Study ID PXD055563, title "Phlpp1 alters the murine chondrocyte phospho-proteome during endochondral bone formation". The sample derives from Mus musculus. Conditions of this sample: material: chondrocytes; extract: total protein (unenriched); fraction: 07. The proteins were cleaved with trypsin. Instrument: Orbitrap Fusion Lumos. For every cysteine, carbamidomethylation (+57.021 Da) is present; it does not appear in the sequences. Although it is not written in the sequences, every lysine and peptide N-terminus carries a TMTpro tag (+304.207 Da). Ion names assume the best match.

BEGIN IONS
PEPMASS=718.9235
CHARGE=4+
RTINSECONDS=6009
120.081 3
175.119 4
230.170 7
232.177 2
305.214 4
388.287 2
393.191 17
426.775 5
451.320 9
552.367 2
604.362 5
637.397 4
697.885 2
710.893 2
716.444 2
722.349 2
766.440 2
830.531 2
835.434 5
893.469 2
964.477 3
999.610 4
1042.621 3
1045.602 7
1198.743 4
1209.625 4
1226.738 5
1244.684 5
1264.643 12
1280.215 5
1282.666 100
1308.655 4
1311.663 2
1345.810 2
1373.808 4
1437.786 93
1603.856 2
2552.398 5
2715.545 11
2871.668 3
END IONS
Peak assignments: Imm-F 120.081; whole tag 305.214; b2^2 426.775; y1 451.320; y2 637.397; y3 766.440; b3 999.610; b10-NH3^2 1045.602; y4 1198.743; b5 1226.738; a6 1345.810; b6 1373.808
Leading candidate: KDFINFVSDKEWK (90%)
PTMs: only the fixed ones
Molecular formula: C110[13C]28H214N22[15N]8O34
Explained intensity: 15%